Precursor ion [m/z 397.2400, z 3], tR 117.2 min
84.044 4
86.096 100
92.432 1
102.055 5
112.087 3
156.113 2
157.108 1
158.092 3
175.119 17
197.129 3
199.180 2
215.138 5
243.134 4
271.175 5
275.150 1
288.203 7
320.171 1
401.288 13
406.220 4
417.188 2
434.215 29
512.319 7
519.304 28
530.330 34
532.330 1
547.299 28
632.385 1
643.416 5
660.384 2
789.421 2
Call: RYNLLEILR
Probability: 99%
Formula: C54H92N16O14
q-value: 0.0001
Protein: DNA gyrase subunit B (gyrB, P55992)
Observed mass: 1188.698 Da
Assigned peaks:
immonium E-H2O: 84.04
immonium L/I: 86.10
immonium E: 102.06
immonium R-NH3: 112.09
y1-H2O: 157.11
y1-NH3: 158.09
y1: 175.12
internal LE-CO: 215.14
internal LE: 243.13
y2-NH3: 271.18
y2: 288.20
b2: 320.17
y3: 401.29
a3: 406.22
b3-NH3: 417.19
b3: 434.22
y4-H2O: 512.32
a4: 519.30
y4: 530.33
b4: 547.30
a5: 632.39
y5: 643.42
b5: 660.38
b6: 789.42

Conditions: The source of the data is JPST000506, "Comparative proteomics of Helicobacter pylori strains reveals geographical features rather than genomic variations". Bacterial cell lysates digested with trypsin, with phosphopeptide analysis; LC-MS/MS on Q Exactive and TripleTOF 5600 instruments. Recorded for this sample: organism: Helicobacter pylori. The proteins were cleaved with trypsin.